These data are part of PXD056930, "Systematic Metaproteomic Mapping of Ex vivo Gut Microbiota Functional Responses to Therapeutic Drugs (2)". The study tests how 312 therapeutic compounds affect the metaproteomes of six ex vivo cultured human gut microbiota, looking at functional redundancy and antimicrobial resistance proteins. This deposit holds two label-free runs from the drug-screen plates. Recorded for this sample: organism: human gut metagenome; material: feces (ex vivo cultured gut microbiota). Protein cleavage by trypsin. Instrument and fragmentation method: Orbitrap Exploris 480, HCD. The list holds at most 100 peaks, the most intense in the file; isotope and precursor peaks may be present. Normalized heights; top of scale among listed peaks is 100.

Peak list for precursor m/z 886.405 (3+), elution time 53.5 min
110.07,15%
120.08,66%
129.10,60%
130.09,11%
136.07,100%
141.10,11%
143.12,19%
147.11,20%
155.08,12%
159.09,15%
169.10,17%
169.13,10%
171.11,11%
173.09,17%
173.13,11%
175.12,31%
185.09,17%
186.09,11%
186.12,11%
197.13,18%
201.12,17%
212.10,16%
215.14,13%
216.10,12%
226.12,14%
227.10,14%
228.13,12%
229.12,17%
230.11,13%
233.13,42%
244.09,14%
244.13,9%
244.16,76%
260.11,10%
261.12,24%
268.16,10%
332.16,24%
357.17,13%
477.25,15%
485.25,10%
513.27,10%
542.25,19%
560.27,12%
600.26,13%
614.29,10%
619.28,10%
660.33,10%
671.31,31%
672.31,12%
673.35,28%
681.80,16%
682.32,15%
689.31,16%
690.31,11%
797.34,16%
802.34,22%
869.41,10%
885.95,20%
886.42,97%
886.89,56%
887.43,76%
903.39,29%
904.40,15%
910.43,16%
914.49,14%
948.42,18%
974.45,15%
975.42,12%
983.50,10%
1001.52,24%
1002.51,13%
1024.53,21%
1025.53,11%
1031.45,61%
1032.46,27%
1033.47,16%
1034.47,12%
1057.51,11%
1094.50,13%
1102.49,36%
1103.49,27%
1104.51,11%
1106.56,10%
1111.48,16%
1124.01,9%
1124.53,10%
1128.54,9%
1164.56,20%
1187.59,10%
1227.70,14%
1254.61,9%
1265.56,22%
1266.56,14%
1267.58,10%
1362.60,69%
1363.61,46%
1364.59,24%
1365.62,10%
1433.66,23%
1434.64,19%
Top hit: ATASESAAMQYIAPYAGATMGEYFR
Match confidence: 0.99
Alternative assignments: none in contention
Mods: none | Backbone bonds with an ion: 16 of 24 | Termini: one end was not made by the enzyme
Annotated peaks:
175.12,y1
485.25,y3
614.29,y4
671.31,y5
903.39,y7
974.45,y8
1031.45,y9
1102.49,y10
1265.56,y11
1362.60,y12
681.80,y12++
1433.66,y13
173.09,b2
244.13,b3
689.31,b8
948.42,b10
1111.48,b11
910.43,y16-H2O++
155.08,b2-H2O
226.12,b3-H2O
600.26,b7-H2O
802.34,b9-H2O
212.10,SAA-H2O internal
230.11,SAA internal
332.16,APY internal
120.08,imm F
136.07,imm Y
672.31,y5 M+1
690.31,b8 M+1
904.40,y7 M+1
1032.46,y9 M+1
1033.47,y9 M+2
1034.47,y9 M+3
1103.49,y10 M+1
1266.56,y11 M+1
1363.61,y12 M+1